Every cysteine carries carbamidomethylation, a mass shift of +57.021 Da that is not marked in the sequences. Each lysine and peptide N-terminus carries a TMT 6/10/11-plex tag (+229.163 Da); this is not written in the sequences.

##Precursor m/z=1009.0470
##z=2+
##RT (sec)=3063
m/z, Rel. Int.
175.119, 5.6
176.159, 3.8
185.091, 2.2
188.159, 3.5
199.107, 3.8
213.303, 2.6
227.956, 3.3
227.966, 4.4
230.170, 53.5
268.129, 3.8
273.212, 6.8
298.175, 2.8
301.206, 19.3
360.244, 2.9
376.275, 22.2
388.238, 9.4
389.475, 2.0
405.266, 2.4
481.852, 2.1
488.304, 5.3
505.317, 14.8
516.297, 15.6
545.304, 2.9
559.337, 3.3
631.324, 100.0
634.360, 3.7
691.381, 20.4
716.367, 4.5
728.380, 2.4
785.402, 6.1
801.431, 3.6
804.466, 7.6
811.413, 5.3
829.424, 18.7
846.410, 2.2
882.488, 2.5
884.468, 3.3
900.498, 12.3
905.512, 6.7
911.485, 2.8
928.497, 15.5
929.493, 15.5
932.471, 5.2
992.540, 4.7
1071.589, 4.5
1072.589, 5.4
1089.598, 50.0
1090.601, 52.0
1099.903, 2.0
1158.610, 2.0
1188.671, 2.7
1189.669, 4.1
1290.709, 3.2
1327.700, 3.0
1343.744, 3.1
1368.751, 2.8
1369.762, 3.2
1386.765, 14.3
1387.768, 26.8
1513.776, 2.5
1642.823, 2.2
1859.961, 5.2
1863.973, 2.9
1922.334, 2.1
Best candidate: ASQDPTVPSTIGEEK (almost certain)
PTMs: only the fixed ones | Formula: C81[13C]8H147N19[15N]2O31 | Monoisotopic mass: 2016.0781 Da | Bond coverage: 14 of 14 | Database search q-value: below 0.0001 | Stretches of unproven order: none
Assignments: 185.09 is int PS | 199.11 is int PT | 230.17 is whole tag | 273.21 is a1 | 298.18 is int PTV | 301.21 is b1 | 360.24 is a2 | 376.28 is y1 | 388.24 is b2 | 488.30 is a3 | 505.32 is y2 | 516.30 is b3 | 545.30 is y8²⁺ | 631.32 is b4 | 634.36 is y3 | 691.38 is y4 | 728.38 is b5 | 801.43 is a6 | 804.47 is y5 | 811.41 is b6-H2O | 829.42 is b6 | 900.50 is a7 | 905.51 is y6 | 928.50 is b7 | 929.49 is b7 isotope | 992.54 is y7 | 1071.59 is y8-H2O | 1072.59 is y8-H2O isotope | 1089.60 is y8 | 1090.60 is y8 isotope | 1188.67 is y9 | 1368.75 is y11-H2O | 1369.76 is y11-H2O isotope | 1386.77 is y11

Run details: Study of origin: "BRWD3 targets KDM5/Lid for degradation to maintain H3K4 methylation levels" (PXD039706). The sample was taken from Drosophila melanogaster. The study asks how the Cul4-DDB1 substrate receptor BRWD3 controls H3K4 methylation in Drosophila. Anti-HA immunoprecipitates from embryos expressing BRWD3-HA and from Oregon-R control embryos (three biological replicates each) were TMT-labelled, pooled and analysed together to find BRWD3 interactors. Sample details: material: embryos; time: 18-24 h after egg laying; extract: anti-HA immunoprecipitation; mixed conditions: BRWD3-HA IP and Oregon-R control IP, 3 replicates each. The proteins had been digested by trypsin. Peptides were fragmented with HCD and the spectra were recorded on Orbitrap Fusion.